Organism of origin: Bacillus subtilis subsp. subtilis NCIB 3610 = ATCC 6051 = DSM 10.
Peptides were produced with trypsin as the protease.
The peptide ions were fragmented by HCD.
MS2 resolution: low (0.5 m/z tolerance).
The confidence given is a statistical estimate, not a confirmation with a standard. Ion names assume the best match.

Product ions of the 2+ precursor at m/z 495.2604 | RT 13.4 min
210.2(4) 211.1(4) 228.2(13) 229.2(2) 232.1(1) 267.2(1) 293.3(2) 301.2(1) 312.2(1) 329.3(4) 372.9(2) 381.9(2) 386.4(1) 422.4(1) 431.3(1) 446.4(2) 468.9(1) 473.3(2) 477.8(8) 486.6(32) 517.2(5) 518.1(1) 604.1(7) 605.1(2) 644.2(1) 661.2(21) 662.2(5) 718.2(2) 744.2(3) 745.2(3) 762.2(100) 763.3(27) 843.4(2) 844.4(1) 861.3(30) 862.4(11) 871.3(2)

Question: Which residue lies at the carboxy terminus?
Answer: Arginine, written R.

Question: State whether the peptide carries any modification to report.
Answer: The answer is no.

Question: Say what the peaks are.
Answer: 517.2 is y(5), 604.1 is y(6) +S, 661.2 is y(7) +G, 762.2 is y(8) +T, 381.9 is y(8)^2+, 861.3 is y(9) +V, 228.2 is b(2) +KV, 329.3 is b(3) +T, 744.2 is y(8)-H2O, 210.2 is b(2)-H2O, 211.1 is b(2)-NH3, 486.6 is precursor-H2O^2+, 518.1 is y(5) M+1, 605.1 is y(6) M+1, 662.2 is y(7) M+1, 763.3 is y(8) M+1, 862.4 is y(9) M+1

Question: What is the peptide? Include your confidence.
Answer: KVTGSGNNGR
P(correct): 99%

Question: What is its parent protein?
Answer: Dihydrolipoyllysine-residue acetyltransferase component of pyruvate dehydrogenase complex (pdhC, P21883), residues 159 to 168.

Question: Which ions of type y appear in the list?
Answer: y5, y6, y7, y8 and y9.

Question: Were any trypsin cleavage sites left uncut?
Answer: 1 in total, after K1.